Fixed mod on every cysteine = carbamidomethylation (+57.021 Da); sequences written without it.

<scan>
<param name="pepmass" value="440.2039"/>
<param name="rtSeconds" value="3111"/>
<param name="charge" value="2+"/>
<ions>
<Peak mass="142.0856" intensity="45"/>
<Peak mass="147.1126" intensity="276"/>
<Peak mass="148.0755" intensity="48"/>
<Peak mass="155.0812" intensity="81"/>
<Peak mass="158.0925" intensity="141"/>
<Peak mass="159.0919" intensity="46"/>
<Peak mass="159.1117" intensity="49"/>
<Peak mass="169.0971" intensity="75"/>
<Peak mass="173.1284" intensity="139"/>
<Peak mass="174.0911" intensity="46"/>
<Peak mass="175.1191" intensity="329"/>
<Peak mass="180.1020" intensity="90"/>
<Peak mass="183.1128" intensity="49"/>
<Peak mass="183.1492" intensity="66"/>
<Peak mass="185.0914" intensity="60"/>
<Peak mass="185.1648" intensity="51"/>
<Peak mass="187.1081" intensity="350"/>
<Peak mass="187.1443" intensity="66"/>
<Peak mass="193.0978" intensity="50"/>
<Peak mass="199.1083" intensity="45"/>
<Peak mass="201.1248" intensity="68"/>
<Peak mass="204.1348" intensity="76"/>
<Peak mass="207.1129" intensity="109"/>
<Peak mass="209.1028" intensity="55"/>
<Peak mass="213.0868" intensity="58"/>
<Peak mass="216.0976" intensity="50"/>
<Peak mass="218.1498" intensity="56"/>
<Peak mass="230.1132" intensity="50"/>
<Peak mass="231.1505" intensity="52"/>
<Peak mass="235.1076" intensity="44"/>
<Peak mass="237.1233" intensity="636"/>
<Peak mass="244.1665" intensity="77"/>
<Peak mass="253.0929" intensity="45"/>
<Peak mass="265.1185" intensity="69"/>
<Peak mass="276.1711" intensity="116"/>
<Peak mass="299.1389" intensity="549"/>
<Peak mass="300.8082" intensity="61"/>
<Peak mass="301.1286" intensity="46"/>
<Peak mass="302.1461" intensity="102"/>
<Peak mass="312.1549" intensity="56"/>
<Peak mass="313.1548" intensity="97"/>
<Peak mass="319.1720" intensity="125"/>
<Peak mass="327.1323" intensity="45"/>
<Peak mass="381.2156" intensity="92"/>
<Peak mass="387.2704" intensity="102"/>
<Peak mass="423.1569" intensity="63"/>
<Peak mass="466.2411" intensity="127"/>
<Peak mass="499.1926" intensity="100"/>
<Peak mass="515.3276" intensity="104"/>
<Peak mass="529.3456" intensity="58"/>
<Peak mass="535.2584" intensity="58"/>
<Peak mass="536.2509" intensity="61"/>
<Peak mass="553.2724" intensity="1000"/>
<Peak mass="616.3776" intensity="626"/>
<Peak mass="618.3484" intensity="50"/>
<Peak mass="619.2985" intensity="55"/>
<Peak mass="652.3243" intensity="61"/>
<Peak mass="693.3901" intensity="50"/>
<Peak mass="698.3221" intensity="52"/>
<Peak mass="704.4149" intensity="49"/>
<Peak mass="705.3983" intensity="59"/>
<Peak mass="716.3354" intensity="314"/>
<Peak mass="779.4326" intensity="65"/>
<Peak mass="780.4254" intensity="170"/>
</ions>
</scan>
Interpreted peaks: 175.1191 (y1 +R), 319.1720 (y3 +GS), 466.2411 (y4 +F), 553.2724 (y5 +S), 716.3354 (y6 +Y), 327.1323 (b2 +YY), 158.0925 (y1-NH3), 302.1461 (y3-NH3), 535.2584 (y5-H2O), 536.2509 (y5-NH3), 698.3221 (y6-H2O), 299.1389 (a2)
What it could be: {"YYSFGSR": "99%"}
Mods: none; Molecular formula: C41H54N10O12; Intensity explained: 36%; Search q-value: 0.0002

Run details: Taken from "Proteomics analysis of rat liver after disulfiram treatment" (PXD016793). Taxon: Rattus norvegicus. Sample details: strain: Sprague-Dawley; material: liver; treatment: disulfiram; dose: 100 mg/kg body weight; medium: standard diet; time: 12 weeks. Enzyme: trypsin. Recorded with HCD fragmentation (instrument: Q Exactive).